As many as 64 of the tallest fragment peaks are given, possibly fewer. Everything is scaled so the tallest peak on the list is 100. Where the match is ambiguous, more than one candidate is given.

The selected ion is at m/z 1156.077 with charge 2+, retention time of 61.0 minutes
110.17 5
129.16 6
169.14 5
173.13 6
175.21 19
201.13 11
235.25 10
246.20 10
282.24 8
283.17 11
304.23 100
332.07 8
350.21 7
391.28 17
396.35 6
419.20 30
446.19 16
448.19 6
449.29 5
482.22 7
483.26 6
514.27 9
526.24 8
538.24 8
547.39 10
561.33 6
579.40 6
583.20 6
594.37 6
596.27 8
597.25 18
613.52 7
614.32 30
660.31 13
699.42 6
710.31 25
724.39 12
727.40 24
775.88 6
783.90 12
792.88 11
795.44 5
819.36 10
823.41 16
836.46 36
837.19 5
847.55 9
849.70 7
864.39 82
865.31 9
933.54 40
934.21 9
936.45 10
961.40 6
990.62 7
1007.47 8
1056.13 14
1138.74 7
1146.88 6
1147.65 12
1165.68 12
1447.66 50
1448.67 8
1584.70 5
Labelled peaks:
175.21  y1
304.23  y2
419.20  y3
547.39  y4
660.31  y5
823.41  y6
936.45  y7
1007.47  y8
1165.68  y10
1447.66  y13
724.39  y13++
792.88  y14++
849.70  y15++
1056.13  y19++
201.13  b2
332.07  b3
446.19  b4
614.32  b6
727.40  b7
864.39  b8
961.40  b9
783.90  y14-H2O++
526.24  b5-NH3
596.27  b6-H2O
597.25  b6-NH3
710.31  b7-NH3
847.55  b8-NH3
173.13  a2
699.42  a7
836.46  a8
933.54  y17++ or a9
110.17  immonium H
865.31  b8 13C
1448.67  y13 13C
Assignment: AEMNPALHPGQSAAIYLKDER
Conf.: almost certain, 99%
Other possibilities: -
Modifications: none
Calculated mass: 2310.1427 Da
Explained intensity: 75%
Backbone bonds with an ion: 16 of 20
Precursor neutral mass: 2310.139 Da
Residues whose order the peaks leave open: A1-E2, P5-A6, G10-Q11, S12-A13

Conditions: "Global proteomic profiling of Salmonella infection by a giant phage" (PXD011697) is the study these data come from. Organism: Salmonella phage SPN3US. Conditions of this sample: material: cells; medium: M9CA medium with glucose. The protease here was trypsin. Data were collected on Orbitrap Fusion Lumos. The fragment scans are low resolution (about ±0.5 m/z).